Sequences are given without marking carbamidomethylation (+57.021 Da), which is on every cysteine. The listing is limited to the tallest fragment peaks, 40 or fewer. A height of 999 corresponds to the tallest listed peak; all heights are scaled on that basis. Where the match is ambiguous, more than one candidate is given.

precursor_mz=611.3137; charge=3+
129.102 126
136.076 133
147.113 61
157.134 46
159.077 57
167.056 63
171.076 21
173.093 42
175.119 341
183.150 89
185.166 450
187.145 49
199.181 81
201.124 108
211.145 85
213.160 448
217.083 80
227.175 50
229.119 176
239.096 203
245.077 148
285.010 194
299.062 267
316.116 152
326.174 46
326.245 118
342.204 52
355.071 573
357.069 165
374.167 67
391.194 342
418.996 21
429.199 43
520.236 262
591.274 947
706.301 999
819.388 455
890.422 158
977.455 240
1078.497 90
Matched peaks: 175.119: y1, 391.194: y3, 520.236: y4, 591.274: y5, 706.301: y6, 819.388: y7, 890.422: y8, 977.455: y9, 1078.497: y10, 213.160: b2, 326.245: b3, 374.167: y3-NH3, 185.166: a2, 159.077: internal SA, 173.093: internal AT, 199.181: internal LL-CO, 201.124: internal LD-CO, 217.083: internal ES, 227.175: internal LL, 229.119: internal LD, 245.077: internal DE, 316.116: internal DEA, 342.204: internal LLD, 429.199: internal LDEA
Best candidate: VLLLDEATSALDAESER [0.99]
Modifications: none
Formula: C77H130N20O31
Mass error: -1.0 ppm
Bonds covered: 11 of 16
Neutral mass: 1830.919 Da

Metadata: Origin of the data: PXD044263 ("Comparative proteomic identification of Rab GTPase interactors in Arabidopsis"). Taxonomy: Arabidopsis thaliana. The study sought candidate interactors of post-Golgi Rab GTPases in Arabidopsis roots. GFP-tagged RAB-A5c, RAB-A2a and RAB-G3f were pulled down with anti-GFP beads from crosslinked microsomes, with untagged wild-type Col-0 plants as control, about three replicates per line. Interactor lists were ranked by comparing the proteomes. Sample conditions: strain: Col-0; material: roots; treatment: naphthyl acetic acid; dose: 5 µM; time: 3 days after treatment (17 days growth); medium: 0.3x Murashige and Skoog, 1% sucrose, liquid; extract: anti-GFP co-immunoprecipitation of crosslinked microsomes. Digest: trypsin. The measurements were made on Q Exactive.